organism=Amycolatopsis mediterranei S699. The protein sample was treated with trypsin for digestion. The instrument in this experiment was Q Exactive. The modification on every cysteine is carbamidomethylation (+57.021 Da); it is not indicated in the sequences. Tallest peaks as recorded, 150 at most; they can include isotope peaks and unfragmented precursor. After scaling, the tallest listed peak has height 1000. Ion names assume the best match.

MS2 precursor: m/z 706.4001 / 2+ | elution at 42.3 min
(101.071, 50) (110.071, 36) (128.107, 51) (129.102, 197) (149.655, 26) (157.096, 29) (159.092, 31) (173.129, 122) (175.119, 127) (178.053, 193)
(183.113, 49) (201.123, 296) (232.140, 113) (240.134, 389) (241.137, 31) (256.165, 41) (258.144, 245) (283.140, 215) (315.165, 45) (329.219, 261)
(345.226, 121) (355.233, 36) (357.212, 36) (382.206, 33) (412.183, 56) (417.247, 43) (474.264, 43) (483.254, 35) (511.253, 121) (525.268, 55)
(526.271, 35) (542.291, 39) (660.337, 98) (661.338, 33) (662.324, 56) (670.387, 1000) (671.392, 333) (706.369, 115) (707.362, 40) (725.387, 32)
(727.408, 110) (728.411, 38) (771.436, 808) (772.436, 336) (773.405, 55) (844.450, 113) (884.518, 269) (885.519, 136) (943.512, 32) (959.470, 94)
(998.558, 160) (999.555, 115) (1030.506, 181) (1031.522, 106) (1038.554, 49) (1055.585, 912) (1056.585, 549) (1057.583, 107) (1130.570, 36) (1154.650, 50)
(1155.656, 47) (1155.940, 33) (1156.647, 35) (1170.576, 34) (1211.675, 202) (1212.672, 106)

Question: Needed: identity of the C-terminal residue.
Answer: Arginine (R)

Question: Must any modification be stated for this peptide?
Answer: Nope.

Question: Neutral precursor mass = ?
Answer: (m/z − 1.00728) × 2 = 1410.786 Da.

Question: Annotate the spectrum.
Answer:
| m/z | ion |
|---|---|
| 175.119 | y1 +R |
| 232.140 | y2 +G |
| 345.226 | y3 +L |
| 474.264 | y4 +E |
| 670.387 | y6 +PV |
| 771.436 | y7 +T |
| 884.518 | y8 +L |
| 998.558 | y9 +N |
| 1055.585 | y10 +G |
| 1154.650 | y11 +V |
| 1211.675 | y12 +G |
| 201.123 | b2 +VT |
| 258.144 | b3 +G |
| 357.212 | b4 +V |
| 1038.554 | y10-NH3 |
| 183.113 | b2-H2O |
| 240.134 | b3-H2O |
| 511.253 | b6-NH3 |
| 725.387 | b8-NH3 |
| 173.129 | a2 |
| 329.219 | a4 |
| 129.102 | int GV-CO |
| 157.096 | int GV |
| 315.165 | int TGVG |
| 241.137 | b3-H2O 13C |
| 671.392 | y6 13C |
| 772.436 | y7 13C |
| 885.519 | y8 13C |
| 999.555 | y9 13C |
| 1056.585 | y10 13C |
| 1057.583 | y10 13C2 |
| 1155.656 | y11 13C |
| 1212.672 | y12 13C |

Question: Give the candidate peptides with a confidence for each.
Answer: VTGVGNLTPVELGR
Conf.: almost certain, 99%

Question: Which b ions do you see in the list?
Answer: b2, b3 and b4.

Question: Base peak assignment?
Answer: m/z 670.387: y6, the last 6 residues (PVELGR), charge 1+.

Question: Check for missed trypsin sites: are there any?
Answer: None.

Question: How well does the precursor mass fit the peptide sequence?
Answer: Referenced to the computed m/z of 706.3988, the error is +1.8 ppm.